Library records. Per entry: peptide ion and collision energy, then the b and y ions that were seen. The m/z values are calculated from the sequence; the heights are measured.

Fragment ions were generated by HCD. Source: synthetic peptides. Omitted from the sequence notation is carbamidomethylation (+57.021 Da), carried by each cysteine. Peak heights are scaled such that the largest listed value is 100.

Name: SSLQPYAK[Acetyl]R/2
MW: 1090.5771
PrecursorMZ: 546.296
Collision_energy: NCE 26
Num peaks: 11
175.071 3 b2+
175.119 4 y1+
288.155 7 b3+
338.692 5 y5++
345.224 2 y2+
416.214 8 b4+
416.262 2 y3+
579.325 3 y4+
676.378 100 y5+
804.436 9 y6+
917.520 2 y7+

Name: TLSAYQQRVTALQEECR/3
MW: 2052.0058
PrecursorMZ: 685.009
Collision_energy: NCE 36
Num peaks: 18
175.119 7 y1+
215.139 15 b2+
302.171 1 b3+
335.150 11 y2+
464.192 6 y3+
593.235 4 y4+
631.320 2 y10++
695.349 2 y11++
721.293 5 y5+
759.378 9 y12++
834.377 5 y6+
840.910 15 y13++
876.428 15 y14++
905.415 5 y7+
919.944 100 y15++
976.486 2 y16++
1006.462 7 y8+
1105.531 5 y9+

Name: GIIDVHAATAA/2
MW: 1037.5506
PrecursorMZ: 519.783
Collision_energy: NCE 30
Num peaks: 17
161.092 75 y2+
171.113 91 b2+
262.140 16 y3+
284.197 15 b3+
399.224 7 b4+
434.730 5 y9++
439.740 3 b9++
498.292 11 b5+
541.273 27 y6+
635.351 22 b6+
640.341 30 y7+
706.388 25 b7+
755.368 55 y8+
777.425 41 b8+
868.452 100 y9+
878.473 50 b9+
949.510 11 b10+

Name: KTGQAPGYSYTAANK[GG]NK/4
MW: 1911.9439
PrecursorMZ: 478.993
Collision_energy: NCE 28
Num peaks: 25
147.113 20 y1+
208.119 18 b4++
261.156 18 y2+
344.690 9 y5++
415.230 47 b4+
430.733 11 y7++
476.569 13 y12+++
486.267 100 b5+
503.294 18 y3+
512.265 11 y8++
555.781 9 y9++
613.296 8 b12++
617.337 61 y4+
637.312 14 y10++
640.341 40 b7+
665.823 10 y11++
688.374 62 y5+
705.836 9 b14++
714.349 82 y12++
759.411 53 y6+
803.405 11 b8+
860.458 43 y7+
890.437 13 b9+
1023.522 12 y8+
1110.554 8 y9+

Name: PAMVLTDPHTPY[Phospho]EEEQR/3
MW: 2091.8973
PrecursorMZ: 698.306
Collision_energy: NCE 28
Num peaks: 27
169.097 44 b2+
175.119 4 y1+
300.138 38 b3+
303.178 9 y2+
399.206 26 b4+
432.220 2 y3+
481.742 2 b9++
512.290 13 b5+
515.698 9 y7++
532.266 2 b10++
561.263 2 y4+
566.221 4 y8++
634.751 6 y9++
683.277 100 y10++
690.305 2 y5+
728.365 25 b7+
740.791 2 y11++
791.315 10 y12++
847.857 27 y13++
897.391 18 y14++
933.335 1 y6+
962.911 22 y15++
998.430 13 y16++
1030.388 53 y7+
1131.435 23 y8+
1268.494 2 y9+
1365.547 5 y10+

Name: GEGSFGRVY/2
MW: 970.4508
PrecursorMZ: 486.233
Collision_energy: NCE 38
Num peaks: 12
182.081 14 y1+
187.071 48 b2+
244.093 9 b3+
281.150 6 y2+
321.174 3 y5++
395.696 2 b8++
437.251 7 y3+
494.272 74 y4+
641.341 57 y5+
691.316 4 b7+
728.373 22 y6+
785.394 100 y7+